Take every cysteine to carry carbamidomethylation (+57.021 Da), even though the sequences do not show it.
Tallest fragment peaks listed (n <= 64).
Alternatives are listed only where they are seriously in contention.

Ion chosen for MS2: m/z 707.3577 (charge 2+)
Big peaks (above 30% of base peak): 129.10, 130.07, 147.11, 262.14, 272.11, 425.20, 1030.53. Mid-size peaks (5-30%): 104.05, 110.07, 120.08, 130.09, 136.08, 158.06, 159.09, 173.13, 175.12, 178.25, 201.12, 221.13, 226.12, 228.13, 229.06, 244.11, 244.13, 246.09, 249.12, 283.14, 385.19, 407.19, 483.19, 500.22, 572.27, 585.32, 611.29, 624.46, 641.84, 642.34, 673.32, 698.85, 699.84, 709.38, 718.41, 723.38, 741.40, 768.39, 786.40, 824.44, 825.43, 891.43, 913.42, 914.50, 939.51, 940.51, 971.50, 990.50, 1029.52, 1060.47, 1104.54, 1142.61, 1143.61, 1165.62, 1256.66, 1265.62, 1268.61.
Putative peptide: (+26)-MNIDKLTFYDK
Assignment confidence: 90%
Could also be: none
Modified residues: an acetaldehyde adduct on the N-terminus | Calculated mass: 1412.7010 Da | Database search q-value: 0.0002 | Measured neutral mass: 1412.701 Da | Order taken from the database: none
Marked peaks:
104.05,immonium M
120.08,immonium F
129.10,y1-18
130.07,a1
130.09,y1-17
136.08,immonium Y
147.11,y1
158.06,b1
221.13,internal TF-28
228.13,internal NI
244.11,a2
244.13,y2-18
249.12,internal TF
262.14,y2
272.11,b2
385.19,b3
407.19,y3-18
425.20,y3
483.19,b4-17
500.22,b4
572.27,y4
611.29,b5-17
673.32,y5
723.38,b6-18
741.40,b6
768.39,y6-18
786.40,y6
824.44,b7-18
914.50,y7
971.50,b8-18
1029.52,y8
1142.61,y9
1256.66,y10

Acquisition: Sampled organism(s): Prevotella intermedia ATCC 25611 = DSM 20706. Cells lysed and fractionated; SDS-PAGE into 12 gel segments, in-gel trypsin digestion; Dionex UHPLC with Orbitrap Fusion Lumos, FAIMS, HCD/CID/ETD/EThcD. Conditions of this sample: strain: ATCC 25611. The peptides come from proteins digested with trypsin. Data acquired on Orbitrap Fusion Lumos.